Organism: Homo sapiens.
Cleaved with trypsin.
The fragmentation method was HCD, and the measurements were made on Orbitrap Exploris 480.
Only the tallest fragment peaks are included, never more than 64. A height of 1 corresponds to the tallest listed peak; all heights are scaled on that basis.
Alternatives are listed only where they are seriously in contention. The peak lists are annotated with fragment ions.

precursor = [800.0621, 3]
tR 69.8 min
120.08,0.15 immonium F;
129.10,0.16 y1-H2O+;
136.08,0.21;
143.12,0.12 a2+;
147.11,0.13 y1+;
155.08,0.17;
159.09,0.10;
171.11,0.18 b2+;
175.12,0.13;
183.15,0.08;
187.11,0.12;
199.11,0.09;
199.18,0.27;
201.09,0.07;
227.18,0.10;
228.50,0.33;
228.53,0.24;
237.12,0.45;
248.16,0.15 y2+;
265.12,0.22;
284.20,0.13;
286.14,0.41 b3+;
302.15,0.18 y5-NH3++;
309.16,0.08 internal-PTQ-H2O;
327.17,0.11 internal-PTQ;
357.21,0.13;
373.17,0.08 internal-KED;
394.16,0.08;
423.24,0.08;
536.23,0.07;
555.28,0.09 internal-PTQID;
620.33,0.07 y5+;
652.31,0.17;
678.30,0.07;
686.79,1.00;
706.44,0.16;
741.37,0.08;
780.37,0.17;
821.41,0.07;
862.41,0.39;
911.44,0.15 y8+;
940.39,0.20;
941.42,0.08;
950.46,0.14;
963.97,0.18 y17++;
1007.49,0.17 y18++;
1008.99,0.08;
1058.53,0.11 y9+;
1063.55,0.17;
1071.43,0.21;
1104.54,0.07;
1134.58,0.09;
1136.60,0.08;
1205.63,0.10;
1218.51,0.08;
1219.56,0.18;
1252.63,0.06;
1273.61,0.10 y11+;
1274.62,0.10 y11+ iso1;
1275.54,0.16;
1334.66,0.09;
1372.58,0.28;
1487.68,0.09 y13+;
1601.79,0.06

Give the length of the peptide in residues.
22 residues.

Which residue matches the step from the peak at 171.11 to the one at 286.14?
A difference of 115.03 is observed; it matches aspartate (D), residue mass 115.03.

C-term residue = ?
The residue is lysine (K).

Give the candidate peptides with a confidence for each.
1) LGDVSPTQIDVSQFGSFKEDTK, 0.99
Probably mixed in: IIPGFMC[Carbamidomethyl]QGGDFTR (2+, m/z 799.87): y1+ 175.12, b2+ 227.18, y3+ 423.24, y6+ 652.31, y7+ 780.37, y8+ 940.39, y9+ 1071.43, y10+ 1218.51, y12+ 1372.58